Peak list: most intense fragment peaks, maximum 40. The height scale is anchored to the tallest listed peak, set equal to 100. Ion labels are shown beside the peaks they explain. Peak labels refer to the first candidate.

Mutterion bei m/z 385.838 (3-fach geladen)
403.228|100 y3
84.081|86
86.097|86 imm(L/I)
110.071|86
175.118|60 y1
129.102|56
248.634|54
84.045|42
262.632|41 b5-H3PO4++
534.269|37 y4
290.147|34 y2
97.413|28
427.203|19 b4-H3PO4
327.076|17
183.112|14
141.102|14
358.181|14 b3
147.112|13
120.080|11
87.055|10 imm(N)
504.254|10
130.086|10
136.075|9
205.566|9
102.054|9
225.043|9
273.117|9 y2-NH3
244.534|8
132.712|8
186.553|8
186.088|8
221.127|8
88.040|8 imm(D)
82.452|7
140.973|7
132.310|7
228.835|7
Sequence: SRNS[+79.9663]PMLDR
Probability correct: 95%
Mods: phosphorylation on S4
Formula: C42H75N16O18PS
Calculated mass: 1154.4904 Da
Order not fixed by the main ion series: S1-N3, S4-P5

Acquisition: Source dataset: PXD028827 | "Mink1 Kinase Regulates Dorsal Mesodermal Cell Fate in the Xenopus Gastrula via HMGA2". Sample: Xenopus tropicalis. Experimental condition: material: whole embryo lysate, soluble fraction; genotype: mink1 crispant; treatment: Cas9 with mink1 sgRNA injection; time: stage 12. Acquisition was done on LTQ Orbitrap Elite.